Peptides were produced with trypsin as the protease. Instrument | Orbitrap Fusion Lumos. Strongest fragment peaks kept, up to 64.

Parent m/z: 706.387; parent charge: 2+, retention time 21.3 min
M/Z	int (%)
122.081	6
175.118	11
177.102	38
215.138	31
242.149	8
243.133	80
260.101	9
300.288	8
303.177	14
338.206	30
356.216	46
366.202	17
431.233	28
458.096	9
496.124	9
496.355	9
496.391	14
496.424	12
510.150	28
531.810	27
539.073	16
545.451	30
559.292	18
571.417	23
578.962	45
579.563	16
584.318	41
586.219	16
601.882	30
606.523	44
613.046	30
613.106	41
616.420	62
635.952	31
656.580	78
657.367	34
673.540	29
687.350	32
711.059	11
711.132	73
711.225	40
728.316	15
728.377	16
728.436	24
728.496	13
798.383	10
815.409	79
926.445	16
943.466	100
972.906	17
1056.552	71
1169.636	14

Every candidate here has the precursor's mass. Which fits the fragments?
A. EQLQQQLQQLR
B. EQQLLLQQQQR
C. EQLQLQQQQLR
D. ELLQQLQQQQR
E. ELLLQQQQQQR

Choice E (ELLLQQQQQQR). Matched fragment ions of the b and y series: 1 for A, 5 for B, 1 for C, 9 for D and 11 for E.

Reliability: near certain
Fragment ions: 175.118 is y1, 215.138 is a2, 243.133 is b2, 303.177 is y2, 338.206 is b3-H2O, 356.216 is b3, 431.233 is y3, 559.292 is y4, 687.350 is y5, 798.383 is y6-NH3, 815.409 is y6, 926.445 is y7-NH3, 943.466 is y7, 1056.552 is y8, 1169.636 is y9